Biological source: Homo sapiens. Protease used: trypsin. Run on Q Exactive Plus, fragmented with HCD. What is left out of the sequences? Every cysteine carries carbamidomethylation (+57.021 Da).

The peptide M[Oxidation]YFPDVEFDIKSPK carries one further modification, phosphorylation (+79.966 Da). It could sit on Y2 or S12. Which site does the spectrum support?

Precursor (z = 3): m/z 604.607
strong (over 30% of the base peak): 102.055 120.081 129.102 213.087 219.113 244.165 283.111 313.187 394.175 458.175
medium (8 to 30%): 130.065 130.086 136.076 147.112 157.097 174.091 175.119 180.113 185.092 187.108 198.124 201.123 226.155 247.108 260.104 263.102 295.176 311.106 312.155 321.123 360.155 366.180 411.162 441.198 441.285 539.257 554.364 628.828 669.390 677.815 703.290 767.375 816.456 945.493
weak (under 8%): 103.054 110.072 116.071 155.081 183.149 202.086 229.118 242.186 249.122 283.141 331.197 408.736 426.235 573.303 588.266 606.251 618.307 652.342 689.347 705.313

The modified residue is S12: M[Oxidation]YFPDVEFDIKS[Phospho]PK. Agreement with b2 at 311.106, b3 at 458.175 and y6 at 767.375 is found for S12 but not for Y2.

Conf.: 99%
Peak labels:
ion	m/z
Imm-E	102.055
Imm-F	120.081
y1-H2O	129.102
y1-NH3	130.086
Imm-Y	136.076
y1	147.112
y3-H3PO4 2+	157.097
internal-PD-CO	185.092
internal-VE-CO	201.123
internal-PD	213.087
y2-H2O	226.155
internal-VE	229.118
internal-IK	242.186
y2	244.165
b2-CH4SO	247.108
internal-FD	263.102
a2	283.111
b2	311.106
internal-PDV	312.155
y3-H3PO4	313.187
internal-FPD	360.155
b3-CH4SO	394.175
y7-H3PO4 2+	408.736
y3	411.162
internal-PDVE	441.198
y4-H3PO4	441.285
b3	458.175
y4	539.257
y5-H3PO4	554.364
internal-PDVEF	588.266
b5-CH4SO	606.251
y11-H3PO4 2+	628.828
y5	652.342
y6-H3PO4	669.390
y11 2+	677.815
internal-PDVEFD	703.290
y6	767.375
y7-H3PO4	816.456
y8-H3PO4	945.493